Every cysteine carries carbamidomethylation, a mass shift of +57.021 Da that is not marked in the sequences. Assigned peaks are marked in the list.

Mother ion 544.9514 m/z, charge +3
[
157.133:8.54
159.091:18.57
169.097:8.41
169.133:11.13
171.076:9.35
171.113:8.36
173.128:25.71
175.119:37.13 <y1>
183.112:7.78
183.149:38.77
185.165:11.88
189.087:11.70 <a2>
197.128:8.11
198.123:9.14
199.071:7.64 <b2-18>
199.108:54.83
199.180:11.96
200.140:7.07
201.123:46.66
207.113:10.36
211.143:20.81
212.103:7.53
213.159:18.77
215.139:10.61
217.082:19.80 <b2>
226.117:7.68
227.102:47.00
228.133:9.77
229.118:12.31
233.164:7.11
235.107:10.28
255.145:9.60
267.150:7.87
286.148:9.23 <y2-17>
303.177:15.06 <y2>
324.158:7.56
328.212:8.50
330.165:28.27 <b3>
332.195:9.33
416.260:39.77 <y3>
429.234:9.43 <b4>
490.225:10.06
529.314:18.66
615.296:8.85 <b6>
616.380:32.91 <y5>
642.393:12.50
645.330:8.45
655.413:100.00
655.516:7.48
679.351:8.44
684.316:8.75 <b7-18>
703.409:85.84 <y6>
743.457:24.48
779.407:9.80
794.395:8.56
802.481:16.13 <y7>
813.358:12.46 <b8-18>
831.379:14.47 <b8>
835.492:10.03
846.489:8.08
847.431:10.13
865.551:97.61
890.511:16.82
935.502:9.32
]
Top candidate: TDLVGESEVSSLIQR
Posterior probability: 0.99
Next best: none in contention
Molecular formula: C68H117N19O27
Share of listed intensity explained: 30%
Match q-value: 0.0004
Protein match: COBW domain-containing protein 1-like (LOC104239816, A0A1U7XPN0)
Location: 259-273
Residues whose order the peaks leave open: T1-D2, G5-E6, S7-E8, S11-L12

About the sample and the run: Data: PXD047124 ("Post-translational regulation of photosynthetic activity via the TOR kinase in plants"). The sample under study is from Nicotiana benthamiana. Conditions of this sample: material: leaf; treatment: biotin labelling; time: 30 min; extract: streptavidin enrichment of biotinylated proteins. Proteins were cut into peptides with trypsin. Spectra were acquired by HCD fragmentation; the instrument was Q Exactive.